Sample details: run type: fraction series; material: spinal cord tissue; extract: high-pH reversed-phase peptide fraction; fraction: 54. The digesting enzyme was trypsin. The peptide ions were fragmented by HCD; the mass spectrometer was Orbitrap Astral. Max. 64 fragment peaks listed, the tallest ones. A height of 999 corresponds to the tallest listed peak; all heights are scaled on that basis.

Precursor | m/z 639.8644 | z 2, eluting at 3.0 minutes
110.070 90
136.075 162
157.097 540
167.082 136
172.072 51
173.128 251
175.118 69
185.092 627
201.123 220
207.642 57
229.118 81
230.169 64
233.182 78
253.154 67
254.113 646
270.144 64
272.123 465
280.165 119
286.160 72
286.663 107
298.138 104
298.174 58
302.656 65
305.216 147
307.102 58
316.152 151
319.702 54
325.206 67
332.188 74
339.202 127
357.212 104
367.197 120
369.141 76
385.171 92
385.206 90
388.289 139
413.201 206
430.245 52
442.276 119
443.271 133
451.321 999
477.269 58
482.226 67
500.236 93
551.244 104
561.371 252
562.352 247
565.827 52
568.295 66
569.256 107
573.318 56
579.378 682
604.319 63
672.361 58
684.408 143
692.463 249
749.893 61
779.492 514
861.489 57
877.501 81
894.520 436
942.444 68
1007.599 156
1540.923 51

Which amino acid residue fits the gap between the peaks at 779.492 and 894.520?
A residue mass of 115.027, that of aspartate (D), matches the observed gap of 115.028.

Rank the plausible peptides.
SPSIDSIQK(tmtpro)
Conf.: 99%

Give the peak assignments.
y1: 451.321
y2: 579.378
y3: 692.463
y4: 779.492
y5: 894.520
y6: 1007.599
b2: 185.092
b3: 272.123
b4: 385.206
b5: 500.236
y2-H2O: 561.371
y2-NH3: 562.352
y5-NH3: 877.501
b2-H2O: 167.082
b3-H2O: 254.113
b4-H2O: 367.197
b5-H2O: 482.226
b6-H2O: 569.256
a2: 157.097
a4: 357.212
int(SI-CO): 173.128
int(SI): 201.123
int(ID): 229.118
int(PSI-H2O): 280.165
int(SID-H2O): 298.138
int(PSI): 298.174
int(SID): 316.152
int(PSID): 413.201
whole tag: 305.216

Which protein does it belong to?
Catenin delta-2 (CTNND2, Q9UQB3), residues 532 to 540; it is shared, with other genes numbering 1.